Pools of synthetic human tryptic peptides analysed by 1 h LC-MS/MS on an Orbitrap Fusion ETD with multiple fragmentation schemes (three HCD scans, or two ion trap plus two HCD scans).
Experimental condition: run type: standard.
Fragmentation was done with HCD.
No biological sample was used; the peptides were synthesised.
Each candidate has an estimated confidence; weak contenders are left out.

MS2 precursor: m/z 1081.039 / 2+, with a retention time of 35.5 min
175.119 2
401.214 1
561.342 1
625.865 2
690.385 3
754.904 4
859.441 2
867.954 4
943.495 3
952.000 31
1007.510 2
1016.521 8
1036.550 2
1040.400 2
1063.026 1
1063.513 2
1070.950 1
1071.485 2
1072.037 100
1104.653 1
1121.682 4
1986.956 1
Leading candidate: EEPAPEEEEPLLLQRPER, very high
Matched intensity: 96%
Backbone bonds with an ion: 9 of 17
Stretches of unproven order: P3-A4, P5-E6, P10-R15, P16-E17
Fragment annotation: 1072.04 precursor-H2O++ | 952.00 y16++ | 1016.52 y17++ | 867.95 y14++ | 1121.68 y9 | 754.90 y12++ | 943.50 y16-NH3++ | 690.39 y11++ | 175.12 y1 | 625.87 y10++ | 1040.40 b9 | 859.44 y14-NH3++ | 1007.51 y17-H2O++ | 401.21 y3 | 1104.65 y9-NH3 | 561.34 y9++ | 1986.96 b17